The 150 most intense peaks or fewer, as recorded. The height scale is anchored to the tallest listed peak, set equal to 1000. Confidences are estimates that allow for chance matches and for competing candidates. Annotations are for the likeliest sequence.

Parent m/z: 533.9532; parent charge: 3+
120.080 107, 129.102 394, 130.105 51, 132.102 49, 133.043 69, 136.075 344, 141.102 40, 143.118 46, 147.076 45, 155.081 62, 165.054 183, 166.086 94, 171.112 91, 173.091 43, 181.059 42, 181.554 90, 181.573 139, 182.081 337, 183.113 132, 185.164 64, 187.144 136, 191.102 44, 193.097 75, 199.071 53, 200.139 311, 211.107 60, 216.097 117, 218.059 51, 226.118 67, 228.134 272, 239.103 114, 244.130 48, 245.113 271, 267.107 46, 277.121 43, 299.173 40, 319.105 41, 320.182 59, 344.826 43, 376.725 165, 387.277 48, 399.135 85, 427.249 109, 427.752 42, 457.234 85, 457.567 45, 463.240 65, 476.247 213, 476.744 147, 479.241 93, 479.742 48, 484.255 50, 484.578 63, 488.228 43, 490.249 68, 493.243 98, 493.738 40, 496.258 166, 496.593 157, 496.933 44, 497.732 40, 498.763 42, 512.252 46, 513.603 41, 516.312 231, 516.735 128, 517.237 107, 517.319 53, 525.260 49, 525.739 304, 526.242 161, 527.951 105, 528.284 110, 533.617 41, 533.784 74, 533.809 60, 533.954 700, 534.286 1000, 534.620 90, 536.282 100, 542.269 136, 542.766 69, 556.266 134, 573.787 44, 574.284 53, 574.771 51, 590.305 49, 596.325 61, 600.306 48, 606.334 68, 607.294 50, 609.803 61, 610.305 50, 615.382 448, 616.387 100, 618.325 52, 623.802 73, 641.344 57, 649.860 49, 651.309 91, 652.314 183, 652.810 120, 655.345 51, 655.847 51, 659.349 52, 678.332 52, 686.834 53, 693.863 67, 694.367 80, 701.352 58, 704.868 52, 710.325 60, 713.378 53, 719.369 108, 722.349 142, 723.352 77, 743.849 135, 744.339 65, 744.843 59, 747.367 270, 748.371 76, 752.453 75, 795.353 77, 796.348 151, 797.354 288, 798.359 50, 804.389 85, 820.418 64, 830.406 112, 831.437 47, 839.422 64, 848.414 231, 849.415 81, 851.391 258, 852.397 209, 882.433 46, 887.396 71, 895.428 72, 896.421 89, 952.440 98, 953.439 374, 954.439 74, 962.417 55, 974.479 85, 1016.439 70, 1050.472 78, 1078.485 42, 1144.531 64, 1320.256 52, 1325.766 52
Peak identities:
mz,ion
132.10,y(1)
387.28,y(3)
516.31,y(4)
615.38,y(5)
752.45,y(6)
376.73,y(6)(2+)
427.25,y(7)(2+)
618.33,b(6)
747.37,b(7)
848.41,b(8)
493.24,b(9)(2+)
607.29,b(11)(2+)
655.35,y(11)-17(2+)
704.87,y(12)-17(2+)
600.31,b(6)-18
830.41,b(8)-18
147.08,a(2)
719.37,a(7)
820.42,a(8)
527.95,precursor-18(3+)
533.95,precursor(3+)
427.75,y(7)(2+) 13C
517.32,y(4) 13C
528.28,precursor-18(3+) 13C
534.29,precursor(3+) 13C
534.62,precursor(3+) 13C2
616.39,y(5) 13C
655.85,y(11)-17(2+) 13C
748.37,b(7) 13C
849.42,b(8) 13C
Sequence: SSVRSTETHVERVL
Reliability: firm
PTMs: none | Elemental formula: C66H114N22O24 | Calculated mass: 1598.8376 Da | Error: +0.1 ppm | Share of listed intensity explained: 29% | Species: Homo sapiens | Observed mass: 1598.838 Da

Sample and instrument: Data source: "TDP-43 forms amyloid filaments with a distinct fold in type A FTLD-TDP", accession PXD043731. The sample comes from Homo sapiens. Protease for the digest: chymotrypsin. The mass spectrometer used was Orbitrap Eclipse, with HCD as the fragmentation method.